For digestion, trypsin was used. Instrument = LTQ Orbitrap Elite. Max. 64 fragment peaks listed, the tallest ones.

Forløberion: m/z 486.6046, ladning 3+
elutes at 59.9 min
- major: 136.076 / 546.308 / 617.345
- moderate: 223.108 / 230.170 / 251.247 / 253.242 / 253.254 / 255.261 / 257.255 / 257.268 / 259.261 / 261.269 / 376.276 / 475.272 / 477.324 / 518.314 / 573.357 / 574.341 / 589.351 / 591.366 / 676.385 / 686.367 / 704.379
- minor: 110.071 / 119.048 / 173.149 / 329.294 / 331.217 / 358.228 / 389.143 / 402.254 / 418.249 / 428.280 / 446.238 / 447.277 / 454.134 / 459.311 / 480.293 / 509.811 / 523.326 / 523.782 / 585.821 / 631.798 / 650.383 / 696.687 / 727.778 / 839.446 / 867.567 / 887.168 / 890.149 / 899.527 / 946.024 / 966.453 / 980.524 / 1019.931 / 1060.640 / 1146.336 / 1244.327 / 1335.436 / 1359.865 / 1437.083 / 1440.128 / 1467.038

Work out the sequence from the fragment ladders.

Precursor: m/z 486.6046; charge: 3+; neutral mass: 1456.792 Da.

y fragments, read from the C-terminus, starting with one water and one proton (19.018):
y1 376.276: +357.258 = K(+229.16)
y2 477.324: +101.048 = T
y3 591.366: +114.042 = N
The whole peptide (MH+) lies 866.43 above the last y ion, matching a gap of unknown composition

b ladder, read from the N-terminal end, beginning with a proton (1.007):
b1 331.217: +330.210 = T with the terminal +229.16
b2 418.249: +87.032 = S
b3 475.272: +57.023 = G
b4 546.308: +71.036 = A
b5 617.345: +71.037 = A
b6 704.379: +87.034 = S

Given the precursor mass, the b ion at 704.379 and the y ion at 591.366 break bonds that are 163.06 apart: Y

Assigned peptide [TMT6plex]-TSGAASYNTK[TMT6plex], theoretical mass 1456.793 Da.

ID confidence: firm, 99%
Ion assignments: Imm-Y at 136.076; intact tag at 230.170; b_1 at 331.217; y_1 at 376.276; b_2 at 418.249; a_3 at 447.277; y_2-18 at 459.311; b_3 at 475.272; y_2 at 477.324; a_4 at 518.314; b_4 at 546.308; y_3-18 at 573.357; y_3-17 at 574.341; a_5 at 589.351; y_3 at 591.366; b_5 at 617.345; a_6 at 676.385; b_6-18 at 686.367; b_6 at 704.379